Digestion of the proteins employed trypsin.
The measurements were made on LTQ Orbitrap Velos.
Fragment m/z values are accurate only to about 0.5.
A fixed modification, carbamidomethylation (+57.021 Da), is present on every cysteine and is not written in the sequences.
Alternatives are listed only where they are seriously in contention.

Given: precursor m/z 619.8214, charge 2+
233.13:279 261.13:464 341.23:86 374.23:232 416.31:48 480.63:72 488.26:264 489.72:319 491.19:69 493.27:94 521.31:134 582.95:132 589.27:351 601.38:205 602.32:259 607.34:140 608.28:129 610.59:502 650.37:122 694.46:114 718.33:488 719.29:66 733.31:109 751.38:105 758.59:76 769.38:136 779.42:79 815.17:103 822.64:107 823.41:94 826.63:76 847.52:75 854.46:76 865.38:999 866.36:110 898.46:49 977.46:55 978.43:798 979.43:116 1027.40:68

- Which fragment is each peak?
  341.23 -> y2, 488.26 -> y3, 589.27 -> y4, 718.33 -> y5, 865.38 -> y6, 978.43 -> y7, 489.72 -> y7^2, 261.13 -> b2, 374.23 -> b3, 521.31 -> b4, 650.37 -> b5, 751.38 -> b6, 898.46 -> b7, 847.52 -> y6-H2O, 480.63 -> y7-H2O^2, 733.31 -> b6-H2O, 233.13 -> a2, 493.27 -> a4, 610.59 -> p-H2O^2, 719.29 -> y5 13C, 866.36 -> y6 13C, 979.43 -> y7 13C

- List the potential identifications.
  LFIFETFCR[Label:13C(6)]
Confidence in the match: very high

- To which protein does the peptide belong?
  Eukaryotic translation initiation factor 3 subunit E (EIF3E, P60228), residues 338 to 346.

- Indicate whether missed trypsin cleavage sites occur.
  None present.

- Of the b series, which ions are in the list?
  b2, b3, b4, b5, b6 and b7.

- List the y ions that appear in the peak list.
  y2, y3, y4, y5, y6 and y7.